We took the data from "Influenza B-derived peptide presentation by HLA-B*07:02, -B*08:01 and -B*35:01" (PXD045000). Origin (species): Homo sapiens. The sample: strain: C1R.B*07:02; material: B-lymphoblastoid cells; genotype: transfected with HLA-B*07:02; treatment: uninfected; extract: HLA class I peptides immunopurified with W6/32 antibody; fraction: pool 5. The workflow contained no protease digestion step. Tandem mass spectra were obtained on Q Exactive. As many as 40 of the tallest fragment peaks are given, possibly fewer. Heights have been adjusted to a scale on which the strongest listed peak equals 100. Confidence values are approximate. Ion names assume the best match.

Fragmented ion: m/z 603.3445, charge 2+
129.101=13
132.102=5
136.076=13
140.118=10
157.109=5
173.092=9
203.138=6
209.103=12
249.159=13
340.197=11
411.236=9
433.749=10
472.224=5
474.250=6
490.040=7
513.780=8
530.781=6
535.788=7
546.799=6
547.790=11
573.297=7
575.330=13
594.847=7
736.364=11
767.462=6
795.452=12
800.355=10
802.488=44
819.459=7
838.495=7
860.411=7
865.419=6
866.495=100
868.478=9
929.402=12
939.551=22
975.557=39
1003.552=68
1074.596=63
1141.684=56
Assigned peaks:
132.102 → y1 +L
203.138 → y2 +A
340.197 → y3 +H
411.236 → y4 +A
795.452 → b7
866.495 → b8 +A
433.749 → b8^2
1003.552 → b9 +H
1074.596 → b10 +A
802.488 → b8-64
939.551 → b9-64
767.462 → a7
838.495 → a8
975.557 → a9
209.103 → AH internal
Candidate peptides:
#1 RPLM[Oxidation]PAIAHAL	90%
Modifications: oxidation on M4; Chemical formula: C54H92N16O13S; Mass error: -0.5 ppm; Backbone bonds with an ion: 4 of 10; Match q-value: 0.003; Protein match: Glycogen debranching enzyme (AGL, P35573); Location: 610-620; Taxon: Homo sapiens; Neutral mass: 1204.674 Da